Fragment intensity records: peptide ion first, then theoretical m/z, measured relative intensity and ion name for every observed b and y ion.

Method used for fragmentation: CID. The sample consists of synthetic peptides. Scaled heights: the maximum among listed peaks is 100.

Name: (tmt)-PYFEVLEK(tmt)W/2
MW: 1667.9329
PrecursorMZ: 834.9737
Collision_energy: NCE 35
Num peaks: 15
490.2863 14 b2+
562.3550 34 y2+
637.3547 15 b3+
671.8658 1 y8++
691.3976 21 y3+
732.9288 100 b8++
766.3973 38 b4+
804.4817 40 y4+
865.4657 25 b5+
903.5501 25 y5+
978.5498 19 b6+
1032.5928 16 y6+
1107.5924 30 b7+
1179.6611 15 y7+
1342.7245 5 y8+

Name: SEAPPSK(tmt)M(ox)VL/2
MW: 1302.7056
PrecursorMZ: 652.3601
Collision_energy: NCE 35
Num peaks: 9
217.0819 1 b2+
508.8042 100 y7++
537.2786 5 b8++
544.3228 28 y8++
586.8128 17 b9++
608.8441 1 y9++
919.5484 3 y6+
926.5145 2 b7+
1016.6012 4 y7+

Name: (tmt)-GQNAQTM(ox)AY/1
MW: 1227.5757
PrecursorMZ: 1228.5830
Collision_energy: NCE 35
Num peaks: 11
415.2502 4 b2+
501.2014 7 y4+
529.2932 35 b3+
600.3303 32 b4+
700.2971 15 y6+
728.3889 79 b5+
814.3400 1 y7+
829.4365 75 b6+
942.3986 2 y8+
976.4719 59 b7+
1047.5090 100 b8+

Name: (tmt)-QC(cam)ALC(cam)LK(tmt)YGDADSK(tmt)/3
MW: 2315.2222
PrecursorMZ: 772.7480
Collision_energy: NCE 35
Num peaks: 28
358.2288 5 b1+
376.2757 3 y1+
463.3078 45 y2+
518.2595 4 b2+
578.3347 3 y3+
589.2966 5 b3+
649.3718 33 y4+
666.8802 27 b7++
671.3744 4 y8++
702.3806 7 b4+
727.9164 6 y9++
748.4119 9 b8++
764.3987 2 y5+
776.9227 1 b9++
807.9317 8 y10++
821.4202 11 y6+
834.4361 100 b10++
862.4113 5 b5+
864.4738 6 y11++
869.9547 5 b11++
899.9923 4 y12++
927.4681 76 b12++
970.9841 2 b13++
975.4953 5 b6+
980.0076 25 y13++
984.4836 12 y7+
1341.7415 2 y8+
1667.8650 1 b10+

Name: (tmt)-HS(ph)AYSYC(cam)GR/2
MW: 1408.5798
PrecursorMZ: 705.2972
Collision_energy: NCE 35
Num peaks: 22
232.1404 4 y2+
367.2291 32 b1+
384.6676 3 b4++
392.1711 8 y3+
403.1685 2 y6++
428.1836 2 b5++
438.6871 2 y7++
509.7153 2 b6++
522.1863 3 y8++
534.2275 12 b2+
555.2344 20 y4+
589.7306 6 b7++
605.2646 6 b3+
618.2413 8 b8++
642.2664 50 y5+
768.3279 19 b4+
805.3298 37 y6+
876.3669 100 y7+
1018.4233 2 b6+
1043.3652 15 y8+
1178.4540 2 b7+
1235.4753 10 b8+

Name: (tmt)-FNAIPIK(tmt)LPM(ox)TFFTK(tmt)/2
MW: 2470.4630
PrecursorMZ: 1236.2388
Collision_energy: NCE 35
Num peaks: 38
376.2757 6 y1+
377.2386 5 b1+
477.3234 4 y2+
491.2816 16 b2+
562.3187 34 b3+
615.3437 1 y8++
621.9023 2 b7++
624.3918 5 y3+
675.4027 79 b4+
678.4444 2 b8++
771.4603 6 y4+
772.4555 3 b5+
793.9727 4 y9++
850.5147 2 y10++
851.0123 3 b11++
872.5079 8 y5+
885.5396 10 b6+
899.0411 42 y11++
924.5465 4 b12++
955.5831 6 y12++
991.1017 8 y13++
998.0807 5 b13++
1019.5433 3 y6+
1048.1232 12 y14++
1048.6046 12 b14++
1116.5961 31 y7+
1242.7975 11 b7+
1355.8815 45 b8+
1452.9343 1 b9+
1586.9380 8 y9+
1599.9697 4 b10+
1700.0221 3 y10+
1701.0173 3 b11+
1797.0748 100 y11+
1848.0858 5 b12+
1910.1589 4 y12+
1981.1960 2 y13+
1995.1542 3 b13+

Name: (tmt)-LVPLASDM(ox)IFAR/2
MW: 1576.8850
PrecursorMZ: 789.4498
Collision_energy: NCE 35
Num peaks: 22
343.2543 50 b1+
393.2245 1 y3+
442.3227 88 b2+
506.3085 1 y4+
539.3754 1 b3+
568.7921 3 y10++
618.3263 2 y11++
652.4595 7 b4+
653.3439 35 y5+
723.4966 9 b5+
768.3709 4 y6+
810.5287 2 b6+
855.4029 4 y7+
925.5556 46 b7+
926.4400 19 y8+
1039.5240 2 y9+
1072.5909 56 b8+
1136.5769 100 y10+
1185.6750 3 b9+
1235.6453 16 y11+
1332.7435 1 b10+
1403.7806 3 b11+

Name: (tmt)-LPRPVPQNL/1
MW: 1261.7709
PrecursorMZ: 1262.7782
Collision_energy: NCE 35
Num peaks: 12
440.3070 2 b2+
471.2562 38 y4+
570.3246 1 y5+
596.4081 34 b3+
667.3774 17 y6+
693.4609 5 b4+
792.5293 26 b5+
823.4785 2 y7+
889.5821 6 b6+
920.5312 79 y8+
1017.6407 32 b7+
1131.6836 100 b8+

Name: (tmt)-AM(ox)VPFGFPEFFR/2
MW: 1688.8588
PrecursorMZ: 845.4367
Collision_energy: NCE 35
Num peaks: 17
301.2073 14 b1+
448.2427 17 b2+
469.2558 18 y3+
547.3112 17 b3+
572.2847 1 y9++
695.3511 16 y5+
791.4323 5 b5+
848.4538 2 b6+
899.4410 9 y7+
995.5222 20 b7+
1046.5094 5 y8+
1143.5621 100 y9+
1221.6176 10 b9+
1242.6306 11 y10+
1368.6859 3 b10+
1389.6660 5 y11+
1515.7544 3 b11+

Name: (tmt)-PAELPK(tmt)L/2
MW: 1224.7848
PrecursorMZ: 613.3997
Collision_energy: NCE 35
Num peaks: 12
327.2230 1 b1+
398.2601 17 b2+
450.2918 3 y6++
489.3598 7 y2+
527.3027 85 b3+
547.8524 61 b6++
586.4125 100 y3+
640.3867 62 b4+
699.4966 58 y4+
737.4395 2 b5+
828.5392 17 y5+
899.5764 9 y6+

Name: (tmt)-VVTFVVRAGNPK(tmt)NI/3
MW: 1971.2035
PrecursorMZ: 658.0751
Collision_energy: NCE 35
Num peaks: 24
329.2386 21 b1+
407.7528 2 y5++
428.3070 9 b2+
515.8342 12 b7++
529.3547 7 b3+
549.8327 5 y8++
551.3527 4 b8++
579.8635 5 b9++
599.3669 4 y9++
603.4027 5 y3+
636.8849 29 b10++
648.9011 5 y10++
676.4232 12 b4+
700.4555 27 y4+
722.4353 11 y11++
772.9592 39 y12++
775.4915 25 b5+
814.4984 7 y5+
822.4933 100 y13++
871.5199 25 y6+
874.5599 9 b6+
942.5570 12 y7+
1158.7196 4 b9+
1272.7626 2 b10+

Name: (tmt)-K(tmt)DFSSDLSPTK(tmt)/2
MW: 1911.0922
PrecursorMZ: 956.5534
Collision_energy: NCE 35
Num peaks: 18
376.2757 29 y1+
569.8109 14 b6++
574.3762 43 y3+
587.4281 14 b1+
661.4082 14 y4+
669.8689 14 b8++
702.4550 43 b2+
774.4922 93 y5+
849.5234 50 b3+
889.5192 14 y6+
936.5555 21 b4+
1023.5875 7 b5+
1138.6145 100 b6+
1210.6517 36 y9+
1251.6985 29 b7+
1325.6786 21 y10+
1338.7306 43 b8+
1536.8311 7 b10+